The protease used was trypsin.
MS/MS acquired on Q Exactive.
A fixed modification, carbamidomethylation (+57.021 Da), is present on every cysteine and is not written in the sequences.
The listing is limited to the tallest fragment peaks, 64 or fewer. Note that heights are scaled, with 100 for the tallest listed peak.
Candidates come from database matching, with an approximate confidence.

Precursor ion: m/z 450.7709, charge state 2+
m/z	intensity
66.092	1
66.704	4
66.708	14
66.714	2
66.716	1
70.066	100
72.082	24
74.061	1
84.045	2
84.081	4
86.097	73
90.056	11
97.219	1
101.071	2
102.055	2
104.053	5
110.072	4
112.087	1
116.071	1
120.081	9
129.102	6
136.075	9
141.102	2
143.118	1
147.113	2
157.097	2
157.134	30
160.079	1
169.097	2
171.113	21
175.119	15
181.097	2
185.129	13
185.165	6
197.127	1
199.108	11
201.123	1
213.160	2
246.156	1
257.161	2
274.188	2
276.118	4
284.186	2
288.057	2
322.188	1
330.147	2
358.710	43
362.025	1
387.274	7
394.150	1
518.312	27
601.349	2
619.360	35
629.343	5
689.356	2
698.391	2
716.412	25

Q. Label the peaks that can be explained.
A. 70.07 imm(P) | 86.10 imm(L/I) | 358.71 y6(2+) | 619.36 y5 | 157.13 a2 | 518.31 y4 | 716.41 y6 | 72.08 imm(V) | 171.11 PT-CO internal | 175.12 y1 | 185.13 b2 | 199.11 PT internal | 387.27 y3 | 185.17 LV-CO internal | 104.05 imm(M) | 141.10 AP-CO internal | 181.10 PT-H2O internal | 274.19 y2 | 330.15 PTM internal | 257.16 y2-NH3 | 601.35 y5-H2O | 169.10 AP internal | 213.16 LV internal | 74.06 imm(T) | 112.09 imm(R-NH3)

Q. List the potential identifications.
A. LAPTMLVR
Reliability: 0.99
Alternatives: none close

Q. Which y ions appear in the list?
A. y1, y2, y3, y4, y5 and y6.

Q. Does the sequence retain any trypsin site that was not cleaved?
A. None were missed.

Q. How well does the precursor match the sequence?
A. Theoretical m/z 450.7704; mass error +1.1 ppm.